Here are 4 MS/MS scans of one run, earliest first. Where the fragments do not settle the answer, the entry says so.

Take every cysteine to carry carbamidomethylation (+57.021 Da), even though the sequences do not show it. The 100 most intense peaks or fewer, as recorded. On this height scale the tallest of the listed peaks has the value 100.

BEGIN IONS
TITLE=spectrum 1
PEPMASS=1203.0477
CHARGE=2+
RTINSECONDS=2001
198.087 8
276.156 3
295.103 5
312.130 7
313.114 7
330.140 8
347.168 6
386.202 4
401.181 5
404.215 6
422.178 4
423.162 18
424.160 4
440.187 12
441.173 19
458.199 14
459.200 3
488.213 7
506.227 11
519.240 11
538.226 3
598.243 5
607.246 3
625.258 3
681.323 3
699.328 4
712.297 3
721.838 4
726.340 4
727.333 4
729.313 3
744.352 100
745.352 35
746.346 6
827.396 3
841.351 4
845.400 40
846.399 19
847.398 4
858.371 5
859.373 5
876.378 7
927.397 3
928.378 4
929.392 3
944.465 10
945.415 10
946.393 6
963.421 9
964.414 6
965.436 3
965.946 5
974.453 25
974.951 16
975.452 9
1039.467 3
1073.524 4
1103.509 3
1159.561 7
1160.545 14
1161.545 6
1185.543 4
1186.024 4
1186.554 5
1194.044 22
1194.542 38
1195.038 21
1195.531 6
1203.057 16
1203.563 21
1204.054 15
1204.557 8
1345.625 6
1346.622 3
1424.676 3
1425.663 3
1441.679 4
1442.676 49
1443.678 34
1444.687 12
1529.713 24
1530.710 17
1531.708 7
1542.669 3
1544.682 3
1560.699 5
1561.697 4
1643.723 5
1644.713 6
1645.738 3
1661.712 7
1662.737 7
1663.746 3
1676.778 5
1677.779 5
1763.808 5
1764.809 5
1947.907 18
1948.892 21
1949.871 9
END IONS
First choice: QGGSQPSSFSPGQSQ[Deamidated]VTPQDQEK
Conf.: 0.65
Other candidates: QGGSQPSSFSPGQ[Deamidated]SQVTPQDQEK [0.30]
The site of the modification is ambiguous.
Annotated peaks, assuming the first:
  276.16 y2
  404.22 y3
  519.24 y4
  744.35 y6
  845.40 y7
  944.47 y8
  1073.52 y9
  1160.55 y10
  1345.63 y12
  1442.68 y13
  721.84 y13 2+
  1529.71 y14
  1676.78 y15
  1763.81 y16
  1947.91 y18
  974.45 y18 2+
  330.14 b4
  458.20 b5
  729.31 b8
  876.38 b9
  963.42 b10
  1560.70 b16
  1661.71 b17
  386.20 y3-H2O
  726.34 y6-H2O
  727.33 y6-NH3
  827.40 y7-H2O
  1424.68 y13-H2O
  965.44 y18-H2O 2+
  965.95 y18-NH3 2+
  312.13 b4-H2O
  313.11 b4-NH3
  440.19 b5-H2O
  441.17 b5-NH3
  538.23 b6-NH3
  625.26 b7-NH3
  712.30 b8-NH3
  858.37 b9-H2O
  859.37 b9-NH3
  945.42 b10-H2O
  946.39 b10-NH3
  1542.67 b16-H2O
  1643.72 b17-H2O
  1644.71 b17-NH3
  1194.04 p-H2O 2+
  1194.54 p-NH3 2+
  506.23 internal PSSFS
  598.24 internal PQDQE
  459.20 b5 M+1
  745.35 y6 M+1
  846.40 y7 M+1
  847.40 y7 M+2
  974.95 y18 2+ M+1
  975.45 y18 2+ M+2
  1161.55 y10 M+1
  1195.04 p-NH3 2+ M+1
  1195.53 p-NH3 2+ M+2
  1346.62 y12 M+1
  1443.68 y13 M+1
  1444.69 y13 M+2
  1530.71 y14 M+1
  1531.71 y14 M+2
  1561.70 b16 M+1
  1677.78 y15 M+1
  1764.81 y16 M+1

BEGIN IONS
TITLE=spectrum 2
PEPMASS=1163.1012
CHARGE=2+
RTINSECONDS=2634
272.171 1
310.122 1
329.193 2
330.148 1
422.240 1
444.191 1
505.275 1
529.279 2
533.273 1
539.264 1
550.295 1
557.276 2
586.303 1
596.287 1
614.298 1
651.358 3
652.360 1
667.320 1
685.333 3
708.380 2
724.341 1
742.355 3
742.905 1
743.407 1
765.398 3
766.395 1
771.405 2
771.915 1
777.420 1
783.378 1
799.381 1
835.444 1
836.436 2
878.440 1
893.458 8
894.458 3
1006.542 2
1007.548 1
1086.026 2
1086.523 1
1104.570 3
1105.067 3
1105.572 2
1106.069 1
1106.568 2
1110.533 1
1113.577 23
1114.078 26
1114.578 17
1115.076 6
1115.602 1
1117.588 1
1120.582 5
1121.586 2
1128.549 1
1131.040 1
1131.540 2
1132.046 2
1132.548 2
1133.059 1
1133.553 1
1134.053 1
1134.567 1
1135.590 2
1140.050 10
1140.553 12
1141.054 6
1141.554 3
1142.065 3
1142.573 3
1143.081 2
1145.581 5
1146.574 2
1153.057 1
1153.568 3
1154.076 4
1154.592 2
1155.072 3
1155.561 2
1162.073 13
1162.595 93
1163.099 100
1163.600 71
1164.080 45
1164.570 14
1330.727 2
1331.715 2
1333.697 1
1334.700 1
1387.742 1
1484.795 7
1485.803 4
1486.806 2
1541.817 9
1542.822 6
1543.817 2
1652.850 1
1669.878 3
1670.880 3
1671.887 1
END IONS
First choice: [Acetyl]-GPMTGGIQGPGPINIGAGGPPQGPR
Conf.: 0.90
Other candidates: none
Molecular formula: C100H161N31O31S
Annotated peaks:
  272.17 y2
  329.19 y3
  651.36 y6
  708.38 y7
  765.40 y8
  836.44 y9
  893.46 y10
  1006.54 y11
  1120.58 y12
  1330.73 y14
  1387.74 y15
  1484.80 y16
  742.91 y16 2+
  1541.82 y17
  771.41 y17 2+
  1669.88 y18
  835.44 y18 2+
  1113.58 y24 2+
  1652.85 y18-NH3
  1104.57 y24-H2O 2+
  310.12 b3-H2O
  1154.59 p-NH3 2+
  330.15 internal PMT
  444.19 internal PMTGG
  557.28 internal PMTGGI
  652.36 y6 M+1
  743.41 y16 2+ M+1
  766.40 y8 M+1
  894.46 y10 M+1
  1007.55 y11 M+1
  1105.07 y24-H2O 2+ M+1
  1105.57 y24-H2O 2+ M+2
  1106.07 y24-H2O 2+ M+3
  1114.08 y24 2+ M+1
  1114.58 y24 2+ M+2
  1115.08 y24 2+ M+3
  1121.59 y12 M+1
  1485.80 y16 M+1
  1486.81 y16 M+2
  1542.82 y17 M+1
  1543.82 y17 M+2
  1670.88 y18 M+1
  1671.89 y18 M+2

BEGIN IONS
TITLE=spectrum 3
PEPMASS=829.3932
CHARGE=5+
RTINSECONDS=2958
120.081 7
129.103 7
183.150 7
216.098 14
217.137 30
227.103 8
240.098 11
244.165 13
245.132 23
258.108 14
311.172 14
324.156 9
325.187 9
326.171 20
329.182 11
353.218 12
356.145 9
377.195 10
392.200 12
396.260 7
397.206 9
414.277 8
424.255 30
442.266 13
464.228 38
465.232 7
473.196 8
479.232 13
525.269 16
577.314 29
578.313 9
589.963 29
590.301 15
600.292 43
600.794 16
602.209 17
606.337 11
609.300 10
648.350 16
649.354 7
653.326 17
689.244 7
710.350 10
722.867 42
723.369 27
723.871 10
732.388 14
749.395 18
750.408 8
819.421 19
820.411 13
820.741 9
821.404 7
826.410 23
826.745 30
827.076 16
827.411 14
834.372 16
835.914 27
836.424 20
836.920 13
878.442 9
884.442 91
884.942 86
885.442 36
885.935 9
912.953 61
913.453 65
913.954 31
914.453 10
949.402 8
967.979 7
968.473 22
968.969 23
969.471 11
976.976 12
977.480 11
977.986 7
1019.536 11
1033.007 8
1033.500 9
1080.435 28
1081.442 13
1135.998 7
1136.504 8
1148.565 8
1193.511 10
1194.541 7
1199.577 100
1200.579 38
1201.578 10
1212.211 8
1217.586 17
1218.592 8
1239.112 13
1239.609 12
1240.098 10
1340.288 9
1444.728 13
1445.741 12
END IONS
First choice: MLFSPEEMDLSQEQPLDAQQGPPEPAQESLSGSESKPK at M+1
Conf.: 0.90
Other candidates: none
Molecular formula: C176H277N45O66S2
Annotated peaks:
  244.17 y2
  732.39 y7
  819.42 y8
  1019.54 y10
  1444.73 y14
  722.87 y14 2+
  835.91 y16 2+
  884.44 y17 2+
  589.96 y17 3+
  912.95 y18 2+
  976.98 y19 2+
  1239.11 y24 2+
  826.41 y24 3+
  245.13 b2
  392.20 b3
  479.23 b4
  834.37 b7
  1080.44 b9
  1193.51 b10
  129.10 y1-H2O
  442.27 y4-NH3
  329.18 y6-H2O 2+
  967.98 y19-H2O 2+
  968.47 y19-NH3 2+
  217.14 a2
  216.10 internal SQ
  227.10 internal PE
  240.10 internal QE-H2O
  258.11 internal QE
  324.16 internal PPE
  326.17 internal PLD
  356.15 internal PEE
  397.21 internal PLDA
  473.20 internal SQEQ
  525.27 internal PLDAQ
  602.21 internal PEEMD
  653.33 internal PLDAQQ
  120.08 imm. F
  590.30 y17 3+ M+1
  723.37 y14 2+ M+1
  723.87 y14 2+ M+2
  826.75 y24 3+ M+1
  827.08 y24 3+ M+2
  827.41 y24 3+ M+3
  884.94 y17 2+ M+1
  885.44 y17 2+ M+2
  913.45 y18 2+ M+1
  913.95 y18 2+ M+2
  914.45 y18 2+ M+3
  968.97 y19-NH3 2+ M+1
  969.47 y19-NH3 2+ M+2
  977.48 y19 2+ M+1
  977.99 y19 2+ M+2
  1081.44 b9 M+1
  1239.61 y24 2+ M+1
  1445.74 y14 M+1

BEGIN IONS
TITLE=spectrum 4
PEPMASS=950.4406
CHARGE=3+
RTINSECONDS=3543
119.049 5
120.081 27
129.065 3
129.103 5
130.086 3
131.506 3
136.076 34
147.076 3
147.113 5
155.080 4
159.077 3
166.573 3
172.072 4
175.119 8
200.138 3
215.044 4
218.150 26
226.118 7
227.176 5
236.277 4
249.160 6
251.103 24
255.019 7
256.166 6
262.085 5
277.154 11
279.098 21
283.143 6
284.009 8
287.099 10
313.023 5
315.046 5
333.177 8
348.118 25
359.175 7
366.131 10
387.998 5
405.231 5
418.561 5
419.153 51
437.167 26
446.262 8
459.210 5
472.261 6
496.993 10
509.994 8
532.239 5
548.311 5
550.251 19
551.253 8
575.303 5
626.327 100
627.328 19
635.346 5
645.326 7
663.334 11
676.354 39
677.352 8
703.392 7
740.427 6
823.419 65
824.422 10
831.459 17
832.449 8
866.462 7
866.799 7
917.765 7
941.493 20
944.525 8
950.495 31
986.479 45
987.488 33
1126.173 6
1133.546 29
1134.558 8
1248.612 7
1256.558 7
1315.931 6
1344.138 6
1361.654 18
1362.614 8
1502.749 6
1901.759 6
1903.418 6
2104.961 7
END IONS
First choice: DYSAILYLNGDFDGGNFYFTELDAK at M+1
Conf.: 0.85
Other candidates: none
Molecular formula: C132H182N28O43
Annotated peaks:
  147.11 y1
  218.15 y2
  333.18 y3
  446.26 y4
  575.30 y5
  676.35 y6
  823.42 y7
  986.48 y8
  1133.55 y9
  279.10 b2
  366.13 b3
  437.17 b4
  550.25 b5
  663.33 b6
  129.10 y1-H2O
  130.09 y1-NH3
  200.14 y2-H2O
  348.12 b3-H2O
  419.15 b4-H2O
  532.24 b5-H2O
  645.33 b6-H2O
  251.10 a2
  159.08 internal SA
  172.07 internal NG
  227.18 internal IL
  249.16 internal LY-CO
  277.15 internal LY
  287.10 internal NGD
  459.21 internal TELD
  120.08 imm. F
  136.08 imm. Y
  551.25 b5 M+1
  677.35 y6 M+1
  824.42 y7 M+1
  987.49 y8 M+1
  1134.56 y9 M+1

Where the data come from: This one is from Homo sapiens. Protease for the digest: trypsin. Fragmentation mode: HCD.